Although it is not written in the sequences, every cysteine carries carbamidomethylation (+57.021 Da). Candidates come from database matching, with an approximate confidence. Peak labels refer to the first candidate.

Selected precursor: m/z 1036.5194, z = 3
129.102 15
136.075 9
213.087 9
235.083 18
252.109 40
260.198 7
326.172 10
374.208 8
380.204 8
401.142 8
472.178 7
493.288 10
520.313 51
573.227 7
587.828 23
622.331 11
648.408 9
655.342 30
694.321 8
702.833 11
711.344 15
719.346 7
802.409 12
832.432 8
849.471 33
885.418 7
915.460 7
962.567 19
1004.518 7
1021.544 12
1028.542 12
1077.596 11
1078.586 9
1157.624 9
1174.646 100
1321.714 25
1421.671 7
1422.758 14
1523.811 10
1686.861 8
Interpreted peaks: 129.102: y1-H2O, 136.075: immonium Y, 213.087: PD internal, 235.083: b2-NH3, 252.109: b2, 260.198: y2, 326.172: PDL internal, 374.208: PYL internal, 380.204: b3, 401.142: GNND internal, 493.288: b4, 520.313: y4, 587.828: y10^2+, 622.331: b5, 648.408: y5, 655.342: PDLSNK internal, 702.833: b13-NH3^2+, 711.344: b13^2+, 719.346: b6-NH3, 832.432: b7-NH3, 962.567: y8, 1004.518: b9-NH3, 1021.544: b9, 1077.596: y9, 1157.624: y10-NH3, 1174.646: y10, 1321.714: y11, 1421.671: b13, 1422.758: y12, 1523.811: y13, 1686.861: y14
Best match: NHKLENITAGNNDYTTFPDLSNKPYLK 99%
Monoisotopic mass: 3106.5360 Da
Mass error: +0.1 ppm
Backbone bonds with an ion: 15 of 26
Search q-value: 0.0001
Observed mass: 3106.536 Da
Residues whose order the peaks leave open: N1-H2, N6-A9, G10-D13, L20-N22, P24-Y25, L26-K27

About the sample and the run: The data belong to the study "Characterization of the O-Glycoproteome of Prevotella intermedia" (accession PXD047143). The sample was taken from Prevotella intermedia ATCC 25611 = DSM 20706. Sample conditions: strain: ATCC 25611. Proteolytic enzyme: trypsin. The mass spectrometer used for acquisition was Orbitrap Fusion Lumos.